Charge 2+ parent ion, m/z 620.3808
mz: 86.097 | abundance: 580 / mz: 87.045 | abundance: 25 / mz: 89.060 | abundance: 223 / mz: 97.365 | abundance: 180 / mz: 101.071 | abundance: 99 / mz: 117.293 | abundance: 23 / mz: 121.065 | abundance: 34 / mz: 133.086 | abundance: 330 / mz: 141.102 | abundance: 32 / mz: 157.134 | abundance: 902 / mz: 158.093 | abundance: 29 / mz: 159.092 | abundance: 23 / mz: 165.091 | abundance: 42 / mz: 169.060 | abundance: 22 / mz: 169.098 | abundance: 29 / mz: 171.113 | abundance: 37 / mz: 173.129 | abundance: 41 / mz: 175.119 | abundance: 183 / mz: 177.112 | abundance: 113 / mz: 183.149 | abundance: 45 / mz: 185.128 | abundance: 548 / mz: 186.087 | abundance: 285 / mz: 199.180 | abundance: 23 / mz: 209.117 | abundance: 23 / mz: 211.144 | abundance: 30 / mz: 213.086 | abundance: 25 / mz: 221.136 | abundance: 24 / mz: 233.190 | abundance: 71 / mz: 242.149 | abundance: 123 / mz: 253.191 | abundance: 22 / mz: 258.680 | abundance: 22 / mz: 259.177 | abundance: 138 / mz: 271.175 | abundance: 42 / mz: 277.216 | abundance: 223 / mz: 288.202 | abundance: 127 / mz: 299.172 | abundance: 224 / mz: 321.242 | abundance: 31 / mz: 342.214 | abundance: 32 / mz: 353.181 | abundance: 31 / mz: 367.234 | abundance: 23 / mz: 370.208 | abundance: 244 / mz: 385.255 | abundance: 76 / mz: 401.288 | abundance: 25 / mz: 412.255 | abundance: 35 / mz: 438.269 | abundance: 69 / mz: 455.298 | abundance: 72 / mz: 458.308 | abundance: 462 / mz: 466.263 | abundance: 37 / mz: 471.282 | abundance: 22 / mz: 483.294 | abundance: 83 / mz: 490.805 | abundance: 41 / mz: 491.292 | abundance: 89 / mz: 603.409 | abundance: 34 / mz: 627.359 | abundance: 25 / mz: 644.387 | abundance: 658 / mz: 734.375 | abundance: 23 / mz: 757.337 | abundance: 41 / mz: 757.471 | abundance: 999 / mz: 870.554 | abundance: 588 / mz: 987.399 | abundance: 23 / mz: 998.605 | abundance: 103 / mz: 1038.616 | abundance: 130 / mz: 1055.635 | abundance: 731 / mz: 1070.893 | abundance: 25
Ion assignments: [(175.119, "y1"), (288.202, "y2"), (401.288, "y3"), (458.308, "y4"), (644.387, "y5"), (757.471, "y6"), (870.554, "y7"), (998.605, "y8"), (1055.635, "y9"), (185.128, "b2"), (242.149, "b3"), (370.208, "b4"), (483.294, "b5"), (158.093, "y1-NH3"), (271.175, "y2-NH3"), (627.359, "y5-NH3"), (1038.616, "y9-NH3"), (353.181, "b4-NH3"), (466.263, "b5-NH3"), (157.134, "a2"), (342.214, "a4"), (455.298, "a5"), (171.113, "internal LG"), (186.087, "internal GQ"), (299.172, "internal LGQ"), (412.255, "internal LGQI"), (86.097, "imm(L/I)"), (101.071, "imm(Q)"), (159.092, "imm(W)")]
Likeliest peptide: ALGQILWGILR
Estimated probability: 0.99
Modified residues: none | Formula: C59H98N16O13 | Calculated mass: 1238.7499 Da | Precursor mass error: -2.3 ppm | Cleavages seen: 9 of 10 | Source protein: Reverse transcriptase domain-containing protein (Pden_0447, A1AZ67) | Precursor neutral mass: 1238.747 Da

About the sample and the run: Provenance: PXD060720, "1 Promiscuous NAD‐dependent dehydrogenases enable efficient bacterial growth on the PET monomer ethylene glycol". Sample organism: Paracoccus denitrificans SD1. Digest: trypsin. Acquired on Orbitrap Exploris 480 with HCD.